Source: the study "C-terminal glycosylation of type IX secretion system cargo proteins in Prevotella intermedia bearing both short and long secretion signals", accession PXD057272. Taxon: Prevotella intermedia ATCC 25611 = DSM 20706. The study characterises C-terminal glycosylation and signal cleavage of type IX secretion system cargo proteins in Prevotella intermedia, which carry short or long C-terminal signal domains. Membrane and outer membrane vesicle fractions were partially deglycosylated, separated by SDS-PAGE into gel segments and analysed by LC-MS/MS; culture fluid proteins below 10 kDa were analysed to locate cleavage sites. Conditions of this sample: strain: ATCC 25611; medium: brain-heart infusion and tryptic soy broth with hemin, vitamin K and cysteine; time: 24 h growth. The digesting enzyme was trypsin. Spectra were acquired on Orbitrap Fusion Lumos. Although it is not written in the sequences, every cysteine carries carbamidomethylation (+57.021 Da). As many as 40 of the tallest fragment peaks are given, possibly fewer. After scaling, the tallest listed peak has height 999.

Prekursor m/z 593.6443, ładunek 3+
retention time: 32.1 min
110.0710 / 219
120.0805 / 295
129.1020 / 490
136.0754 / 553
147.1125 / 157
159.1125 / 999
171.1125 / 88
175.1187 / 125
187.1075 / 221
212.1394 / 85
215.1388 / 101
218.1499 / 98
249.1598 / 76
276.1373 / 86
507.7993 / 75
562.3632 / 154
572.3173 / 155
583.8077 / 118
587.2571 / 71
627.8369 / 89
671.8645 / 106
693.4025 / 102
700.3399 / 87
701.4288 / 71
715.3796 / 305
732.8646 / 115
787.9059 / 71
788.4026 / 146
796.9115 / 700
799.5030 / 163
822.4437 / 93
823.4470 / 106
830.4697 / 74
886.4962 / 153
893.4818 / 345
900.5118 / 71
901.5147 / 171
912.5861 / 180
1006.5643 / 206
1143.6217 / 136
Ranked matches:
* SVYSAQHLAEYLNRK 99%
PTMs: none; Molecular formula: C79H123N23O24; Precursor error: -0.0 ppm; Explained intensity: 67%; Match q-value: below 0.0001; Neutral mass: 1777.911 Da; Order not shown by the fragments: S1-V2, A5-Q6, Y11-R14
Ions assigned: 159.1125 = a2; 796.9115 = y13²⁺; 136.0754 = imm(Y); 129.1020 = y1-H2O; 893.4818 = y7; 715.3796 = y12²⁺; 187.1075 = b2; 110.0710 = imm(H); 1006.5643 = y8; 147.1125 = y1; 572.3173 = y9²⁺; 788.4026 = y13-NH3²⁺; 1143.6217 = y9; 671.8645 = y11²⁺; 693.4025 = y5; 822.4437 = y6; 627.8369 = y10-NH3²⁺; 787.9059 = y13-H2O²⁺